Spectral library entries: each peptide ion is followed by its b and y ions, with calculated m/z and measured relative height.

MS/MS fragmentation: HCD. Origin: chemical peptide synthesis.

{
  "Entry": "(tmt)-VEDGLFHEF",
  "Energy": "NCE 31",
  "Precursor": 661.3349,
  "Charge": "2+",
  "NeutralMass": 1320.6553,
  "masses": [166.086, 329.239, 432.188, 458.281, 514.274, 573.308, 578.795, 630.330, 743.414, 749.362, 890.482, 1027.541],
  "heights": [100, 300, 1700, 300, 3601, 1600, 3301, 1300, 5200, 300, 10000, 300],
  "annotation": ["y1", "b1", "y3", "b2", "b7^2+", "b3", "b8^2+", "b4", "b5", "y6", "b6", "b7"]
}

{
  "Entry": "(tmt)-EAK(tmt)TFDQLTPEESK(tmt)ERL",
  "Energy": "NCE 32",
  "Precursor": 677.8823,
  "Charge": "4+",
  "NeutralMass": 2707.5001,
  "masses": [288.203, 359.213, 387.755, 394.258, 430.250, 431.271, 444.781, 495.793, 518.316, 575.829, 608.840, 639.858, 659.364, 696.400, 715.906, 746.924, 760.426, 764.761, 779.936, 784.105, 807.775, 837.449, 859.972, 910.983, 924.493, 961.507, 1216.673],
  "heights": [1400, 700, 100, 1000, 300, 2800, 900, 3301, 1500, 10000, 2600, 4399, 1400, 3501, 700, 2700, 200, 200, 3301, 900, 700, 700, 1100, 300, 300, 300, 700],
  "annotation": ["y2", "b1", "y4^2+", "b3^2+", "b2", "y5^2+", "b4^2+", "y6^2+", "b5^2+", "b6^2+", "y8^2+", "b7^2+", "y9^2+", "b8^2+", "y10^2+", "b9^2+", "y15^3+", "b14^3+", "y11^2+", "y16^3+", "b15^3+", "y12^2+", "b11^2+", "y13^2+", "b12^2+", "y14^2+", "y8"]
}

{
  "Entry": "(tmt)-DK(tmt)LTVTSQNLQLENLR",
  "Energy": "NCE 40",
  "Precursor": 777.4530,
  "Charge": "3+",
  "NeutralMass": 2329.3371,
  "masses": [175.119, 288.203, 345.197, 351.731, 402.246, 408.273, 458.797, 508.331, 531.289, 558.855, 602.371, 644.373, 666.400, 702.455, 723.422, 772.431, 779.964, 815.539, 885.515, 916.587, 993.581, 999.558, 1015.655, 1127.617, 1214.649, 1315.696],
  "heights": [10000, 9199, 5801, 2200, 3101, 3101, 8398, 3999, 1600, 3701, 2500, 3000, 2700, 1000, 3899, 2500, 1500, 700, 1400, 900, 400, 1801, 600, 800, 1300, 1200],
  "annotation": ["y1", "y2", "b1", "b2^2+", "y3", "b3^2+", "b4^2+", "b5^2+", "y4", "b6^2+", "b7^2+", "y5", "b8^2+", "b2", "b9^2+", "y6", "b10^2+", "b3", "y7", "b4", "y15^2+", "y8", "b5", "y9", "y10", "y11"]
}

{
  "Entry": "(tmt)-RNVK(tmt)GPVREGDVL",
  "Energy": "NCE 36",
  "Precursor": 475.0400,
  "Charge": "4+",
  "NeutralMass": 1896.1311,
  "masses": [132.102, 193.639, 231.170, 250.661, 319.552, 338.559, 386.271, 504.630, 517.988, 556.330, 589.353, 649.885, 699.419, 756.441, 941.505],
  "heights": [2000, 300, 200, 300, 200, 200, 200, 500, 200, 10000, 800, 100, 200, 300, 200],
  "annotation": ["y1", "b1^2+", "y2", "b2^2+", "b4^3+", "b5^3+", "b1", "y12^3+", "b10^3+", "b11^3+", "b12^3+", "y10^2+", "y11^2+", "y12^2+", "y9"]
}

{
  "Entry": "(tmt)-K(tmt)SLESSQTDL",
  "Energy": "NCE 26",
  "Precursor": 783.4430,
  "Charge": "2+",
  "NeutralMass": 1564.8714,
  "masses": [247.129, 348.177, 476.235, 502.313, 545.829, 587.428, 609.858, 660.382, 717.896, 787.544, 916.587, 1003.619, 1090.651, 1218.709],
  "heights": [100, 200, 100, 500, 500, 300, 3101, 3201, 10000, 200, 300, 300, 200, 300],
  "annotation": ["y2", "y3", "y4", "b5^2+", "b6^2+", "b1", "b7^2+", "b8^2+", "b9^2+", "b3", "b4", "b5", "b6", "b7"]
}

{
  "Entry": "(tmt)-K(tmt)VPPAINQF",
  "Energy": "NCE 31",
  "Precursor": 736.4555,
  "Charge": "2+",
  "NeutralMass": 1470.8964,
  "masses": [166.086, 294.145, 408.188, 440.805, 476.323, 532.865, 587.428, 589.887, 653.916, 686.497, 689.362, 783.549, 786.414, 885.483, 951.639, 1064.723, 1178.766],
  "heights": [200, 700, 700, 200, 7402, 5000, 6001, 8101, 5698, 10000, 400, 400, 5098, 300, 3401, 3201, 2300],
  "annotation": ["y1", "y2", "y3", "b4^2+", "b5^2+", "b6^2+", "b1", "b7^2+", "b8^2+", "b2", "y6", "b3", "y7", "y8", "b5", "b6", "b7"]
}

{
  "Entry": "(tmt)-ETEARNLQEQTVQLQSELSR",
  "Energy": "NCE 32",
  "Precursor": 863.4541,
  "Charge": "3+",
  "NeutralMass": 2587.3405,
  "masses": [175.119, 262.151, 359.213, 375.235, 408.724, 460.260, 465.746, 504.278, 522.288, 586.317, 589.303, 591.310, 650.838, 660.340, 714.868, 719.368, 765.391, 773.397, 814.926, 832.452, 878.955, 935.497, 960.511, 999.526, 1000.530, 1043.042, 1043.568, 1059.579, 1065.051, 1107.564, 1115.575, 1160.627, 1164.106, 1207.622, 1288.686, 1417.728, 1628.844],
  "heights": [5498, 1400, 3301, 4299, 2200, 900, 1400, 600, 1400, 3000, 7100, 3301, 7798, 800, 4900, 3601, 7402, 500, 7598, 4500, 10000, 3999, 5400, 2400, 7900, 1000, 900, 2200, 700, 2900, 2700, 2300, 400, 1600, 1801, 800, 400],
  "annotation": ["y1", "y2", "b1", "y3", "b5^2+", "b2", "b6^2+", "y4", "b7^2+", "b8^2+", "b3", "y5", "b9^2+", "b4", "b10^2+", "y6", "b11^2+", "y13^2+", "b12^2+", "y7", "b13^2+", "b14^2+", "y8", "b15^2+", "y17^2+", "b16^2+", "b7", "y9", "y18^2+", "b17^2+", "y19^2+", "y10", "b18^2+", "b19^2+", "y11", "y12", "b12"]
}

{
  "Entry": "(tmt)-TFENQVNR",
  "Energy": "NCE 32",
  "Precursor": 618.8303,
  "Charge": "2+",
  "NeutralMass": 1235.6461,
  "masses": [175.119, 289.162, 331.218, 388.230, 478.286, 516.289, 607.329, 630.332, 721.372, 759.374, 849.430, 906.443, 948.499, 1062.542],
  "heights": [6602, 600, 2400, 800, 2100, 500, 5801, 4500, 3601, 2000, 10000, 6099, 4900, 6602],
  "annotation": ["y1", "y2", "b1", "y3", "b2", "y4", "b3", "y5", "b4", "y6", "b5", "y7", "b6", "b7"]
}

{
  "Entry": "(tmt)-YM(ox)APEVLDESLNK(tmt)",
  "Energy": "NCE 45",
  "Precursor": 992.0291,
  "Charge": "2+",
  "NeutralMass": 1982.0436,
  "masses": [376.276, 393.234, 490.319, 540.269, 603.403, 611.306, 690.435, 819.477, 837.401, 934.504, 936.470, 1047.588, 1146.657, 1372.752],
  "heights": [3401, 10000, 2900, 1899, 1200, 600, 1300, 1100, 500, 500, 100, 300, 100, 100],
  "annotation": ["y1", "b1", "y2", "b2", "y3", "b3", "y4", "y5", "b5", "y6", "b6", "y7", "y8", "y10"]
}

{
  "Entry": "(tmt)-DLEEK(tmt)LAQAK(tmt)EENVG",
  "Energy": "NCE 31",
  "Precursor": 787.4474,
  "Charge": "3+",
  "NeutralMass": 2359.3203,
  "masses": [345.197, 458.281, 537.316, 587.324, 593.858, 629.376, 693.406, 716.366, 728.924, 822.988, 887.509, 904.494, 907.553, 952.030, 972.074, 975.531, 1008.573, 1036.596, 1093.617, 1103.589, 1174.627, 1257.745, 1287.711],
  "heights": [4255, 1064, 3618, 2340, 5319, 7023, 4681, 1916, 2766, 3192, 2127, 1490, 426, 1064, 426, 2127, 2553, 426, 2127, 10000, 1703, 426, 638],
  "annotation": ["b1", "b2", "b5^2+", "b3", "b6^2+", "b7^2+", "b8^2+", "b4", "b9^2+", "y11^2+", "y12^2+", "y6", "b10^2+", "y13^2+", "b11^2+", "y7", "y14^2+", "b12^2+", "b13^2+", "y8", "y9", "b7", "y10"]
}

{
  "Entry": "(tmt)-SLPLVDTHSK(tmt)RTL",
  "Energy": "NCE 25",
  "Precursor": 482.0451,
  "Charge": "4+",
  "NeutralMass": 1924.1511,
  "masses": [357.887, 396.230, 417.274, 429.252, 430.286, 485.803, 499.298, 536.327, 593.841, 640.423, 643.375, 699.917, 854.518],
  "heights": [1875, 1250, 625, 1875, 6250, 1875, 625, 2500, 10000, 5000, 7500, 1250, 625],
  "annotation": ["y7^3+", "y8^3+", "y5^2+", "y9^3+", "b2", "y6^2+", "y11^3+", "y7^2+", "y8^2+", "b4", "y9^2+", "y10^2+", "b6"]
}